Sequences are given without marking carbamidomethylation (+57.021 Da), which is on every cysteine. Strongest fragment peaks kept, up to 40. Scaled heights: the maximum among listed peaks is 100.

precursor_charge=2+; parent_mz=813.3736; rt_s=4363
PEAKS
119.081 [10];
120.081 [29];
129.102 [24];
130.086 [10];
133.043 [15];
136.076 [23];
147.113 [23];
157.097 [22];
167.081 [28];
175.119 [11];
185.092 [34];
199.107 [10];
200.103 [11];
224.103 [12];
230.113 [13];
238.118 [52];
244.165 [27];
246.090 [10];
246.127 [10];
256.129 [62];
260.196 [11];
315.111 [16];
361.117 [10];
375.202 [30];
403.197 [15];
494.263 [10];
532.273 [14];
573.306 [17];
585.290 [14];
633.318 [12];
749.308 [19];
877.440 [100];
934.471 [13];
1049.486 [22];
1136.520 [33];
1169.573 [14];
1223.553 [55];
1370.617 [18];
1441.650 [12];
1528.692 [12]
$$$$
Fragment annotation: 147.11: y1+ | 244.17: y2+ | 532.27: y5+ | 633.32: y6+ | 877.44: y8+ | 1049.49: y10+ | 1136.52: y11+ | 1223.55: y12+ | 1370.62: y13+ | 1441.65: y14+ | 1528.69: y15+ | 185.09: b2+ | 256.13: b3+ | 403.20: b4+ | 749.31: b8+ | 129.10: y1-H2O+ | 130.09: y1-NH3+ | 167.08: b2-H2O+ | 238.12: b3-H2O+ | 157.10: a2+ | 375.20: a4+ | 120.08: immonium F
Possible identities:
#1 PSAFSSGDPFTSNSPK	99%
Mods: none
Chemical formula: C71H104N18O26
Calculated monoisotopic mass: 1624.7369 Da
Error: -2.6 ppm
Intensity explained: 74%
Bond coverage: 11 of 15
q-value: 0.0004
Protein match: Epidermal growth factor receptor substrate 15-like 1 (LOC115572394, A0A671YVW7)
Position in protein: 715-730
Protein's organism: Sparus aurata

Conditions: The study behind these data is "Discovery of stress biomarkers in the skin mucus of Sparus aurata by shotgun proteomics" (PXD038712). The sample was sourced from Sparus aurata. Sample conditions: material: skin mucus; treatment: hypoxia. The peptides come from proteins digested with trypsin. MS/MS acquired on Q Exactive.